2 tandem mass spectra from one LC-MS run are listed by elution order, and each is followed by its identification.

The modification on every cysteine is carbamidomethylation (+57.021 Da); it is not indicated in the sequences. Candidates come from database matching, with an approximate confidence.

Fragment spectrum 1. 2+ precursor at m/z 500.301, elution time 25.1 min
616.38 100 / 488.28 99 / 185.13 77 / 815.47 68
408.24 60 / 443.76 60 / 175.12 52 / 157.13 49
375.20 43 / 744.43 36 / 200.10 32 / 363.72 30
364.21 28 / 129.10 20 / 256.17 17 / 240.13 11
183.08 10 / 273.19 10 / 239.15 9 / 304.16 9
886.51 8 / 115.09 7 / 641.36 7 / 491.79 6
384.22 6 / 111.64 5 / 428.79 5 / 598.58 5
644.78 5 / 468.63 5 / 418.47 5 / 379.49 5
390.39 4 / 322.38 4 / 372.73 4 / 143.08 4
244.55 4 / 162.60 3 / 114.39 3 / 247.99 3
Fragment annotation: 175.12: y1+ | 304.16: y2+ | 375.20: y3+ | 488.28: y4+ | 616.38: y5+ | 744.43: y6+ | 372.73: y6++ | 815.47: y7+ | 408.24: y7++ | 886.51: y8+ | 443.76: y8++ | 185.13: b2+ | 256.17: b3+ | 384.22: b4+ | 363.72: y6-H2O++ | 364.21: y6-NH3++ | 157.13: a2+ | 491.79: prec-NH3++ | 115.09: AA-CO internal | 143.08: AA internal | 200.10: AQ internal
Possible sequences:
1) LAAQKLAER (very high, 99%)
PTMs: none
Theoretical neutral mass: 998.5873 Da
Share of listed intensity explained: 87%

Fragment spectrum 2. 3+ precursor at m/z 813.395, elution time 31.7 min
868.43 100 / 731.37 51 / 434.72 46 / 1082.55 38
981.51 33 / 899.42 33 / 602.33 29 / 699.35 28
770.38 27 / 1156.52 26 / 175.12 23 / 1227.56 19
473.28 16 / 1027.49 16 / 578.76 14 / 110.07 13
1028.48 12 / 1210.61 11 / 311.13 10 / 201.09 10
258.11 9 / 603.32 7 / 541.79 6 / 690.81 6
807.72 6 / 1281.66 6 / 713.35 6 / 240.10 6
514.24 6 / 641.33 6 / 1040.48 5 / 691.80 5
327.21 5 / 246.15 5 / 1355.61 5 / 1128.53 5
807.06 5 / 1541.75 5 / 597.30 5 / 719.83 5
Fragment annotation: 175.12: y1+ | 246.15: y2+ | 473.28: y4+ | 602.33: y5+ | 731.37: y6+ | 868.43: y7+ | 434.72: y7++ | 981.51: y8+ | 1082.55: y9+ | 541.79: y9++ | 1210.61: y10+ | 1281.66: y11+ | 641.33: y11++ | 327.21: b3+ | 699.35: b6+ | 770.38: b7+ | 899.42: b8+ | 1027.49: b9+ | 514.24: b9++ | 1156.52: b10+ | 578.76: b10++ | 1227.56: b11+ | 1355.61: b12+ | 713.35: y6-H2O+ | 597.30: y10-NH3++ | 719.83: b13-H2O++ | 1128.53: a10+ | 807.06: prec-H2O+++ | 201.09: EA internal | 240.10: QE-H2O internal | 258.11: QE internal | 110.07: immonium H
Possible sequences:
1) GLRDQEAEQEAQTIHEENIAR isolated at M+1 (high, 90%)
PTMs: none
Theoretical neutral mass: 2436.1629 Da
Share of listed intensity explained: 92%

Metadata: Taxon: Homo sapiens. Digestion was done with trypsin. The fragmentation method was HCD.